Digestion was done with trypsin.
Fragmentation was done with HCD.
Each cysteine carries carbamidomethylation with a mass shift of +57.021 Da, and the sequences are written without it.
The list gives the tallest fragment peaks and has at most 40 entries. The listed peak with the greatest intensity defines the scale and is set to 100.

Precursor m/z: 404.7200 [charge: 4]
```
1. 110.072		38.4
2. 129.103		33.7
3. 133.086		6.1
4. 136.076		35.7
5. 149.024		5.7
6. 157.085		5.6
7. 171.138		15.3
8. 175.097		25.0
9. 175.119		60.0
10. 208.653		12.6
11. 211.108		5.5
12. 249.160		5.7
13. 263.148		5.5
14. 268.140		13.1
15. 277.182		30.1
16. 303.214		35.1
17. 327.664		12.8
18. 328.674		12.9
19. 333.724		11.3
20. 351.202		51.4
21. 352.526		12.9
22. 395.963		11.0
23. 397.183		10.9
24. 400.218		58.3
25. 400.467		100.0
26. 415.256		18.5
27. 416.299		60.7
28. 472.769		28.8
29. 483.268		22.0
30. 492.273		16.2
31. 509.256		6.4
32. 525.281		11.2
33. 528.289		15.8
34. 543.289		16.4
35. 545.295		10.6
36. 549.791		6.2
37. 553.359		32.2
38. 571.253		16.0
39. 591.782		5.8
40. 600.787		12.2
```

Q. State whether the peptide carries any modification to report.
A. No, none to report.

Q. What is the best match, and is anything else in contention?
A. EREKEDYLHLKR
Est. probability: 0.99

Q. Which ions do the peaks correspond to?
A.
imm. H 110.07
imm. Y 136.08
y1 175.12
y3^2 208.65
b2-H2O 268.14
y4^2 277.18
y2 303.21
b5-H2O^2 327.66
y5^2 333.72
b3-H2O 397.18
parent-H2O^4 400.22
parent-NH3^4 400.47
y6^2 415.26
y3 416.30
y7^2 472.77
b4-H2O 525.28
y8-H2O^2 528.29
b4 543.29
y4 553.36
b9-H2O^2 591.78
b9^2 600.79

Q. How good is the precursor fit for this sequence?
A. Error in ppm: +1.9 (calculated m/z 404.7192).